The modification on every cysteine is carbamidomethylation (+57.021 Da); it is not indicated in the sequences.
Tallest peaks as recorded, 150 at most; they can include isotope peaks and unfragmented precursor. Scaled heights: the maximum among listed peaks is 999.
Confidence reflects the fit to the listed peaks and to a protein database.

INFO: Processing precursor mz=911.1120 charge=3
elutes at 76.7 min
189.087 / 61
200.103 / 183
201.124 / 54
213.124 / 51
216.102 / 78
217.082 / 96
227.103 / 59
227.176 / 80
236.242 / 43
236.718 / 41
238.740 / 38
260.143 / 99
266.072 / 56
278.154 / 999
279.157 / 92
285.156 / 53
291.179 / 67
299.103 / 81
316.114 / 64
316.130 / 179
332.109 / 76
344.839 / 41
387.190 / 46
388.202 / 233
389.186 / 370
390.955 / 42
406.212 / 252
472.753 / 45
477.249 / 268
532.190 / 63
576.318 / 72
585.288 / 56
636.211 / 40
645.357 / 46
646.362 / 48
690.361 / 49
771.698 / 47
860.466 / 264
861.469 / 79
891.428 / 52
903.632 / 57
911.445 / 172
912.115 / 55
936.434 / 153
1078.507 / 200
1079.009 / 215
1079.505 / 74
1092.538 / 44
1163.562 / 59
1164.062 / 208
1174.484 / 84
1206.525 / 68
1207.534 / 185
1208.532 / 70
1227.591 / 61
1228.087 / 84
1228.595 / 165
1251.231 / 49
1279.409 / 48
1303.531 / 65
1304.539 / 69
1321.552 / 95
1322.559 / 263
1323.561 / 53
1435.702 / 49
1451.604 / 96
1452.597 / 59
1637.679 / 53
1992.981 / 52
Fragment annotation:
| m/z | ion |
|---|---|
| 278.15 | y(2) |
| 406.21 | y(3) |
| 477.25 | y(4) |
| 576.32 | y(5) |
| 690.36 | y(6) |
| 860.47 | y(8) |
| 217.08 | b(2) |
| 332.11 | b(3) |
| 532.19 | b(5) |
| 1174.48 | b(10) |
| 1303.53 | b(11) |
| 936.43 | b(16)++ |
| 1078.51 | b(19)++ |
| 1163.56 | b(21)++ |
| 1227.59 | b(22)++ |
| 260.14 | y(2)-H2O |
| 388.20 | y(3)-H2O |
| 389.19 | y(3)-NH3 |
| 189.09 | a(2) |
| 200.10 | internal-AQ |
| 285.16 | internal-GLN |
| 316.11 | internal-DEA |
| 279.16 | y(2) isotope |
| 861.47 | y(8) isotope |
| 1079.01 | b(19)++ isotope |
| 1079.51 | b(19)++ 2nd isotope |
| 1228.09 | b(22)++ isotope |
| 1228.60 | b(22)++ 2nd isotope |
| 1304.54 | b(11) isotope |
Best hit: TDDEAVEREEEAIRLDGLNVAQMK
Confidence: highly likely
Not ruled out: nothing close
Modified residues: none
Elemental formula: C112H187N33O44S
Monoisotopic mass: 2730.3130 Da
Explained intensity: 61%
Bonds covered: 11 of 23
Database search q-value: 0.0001
Residues the ladder does not order: T1-D2, E4-A5, V6-E10, A12-D16, G17-L18, M23-K24

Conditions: Proteolysis was carried out with trypsin. The data come from Q Exactive.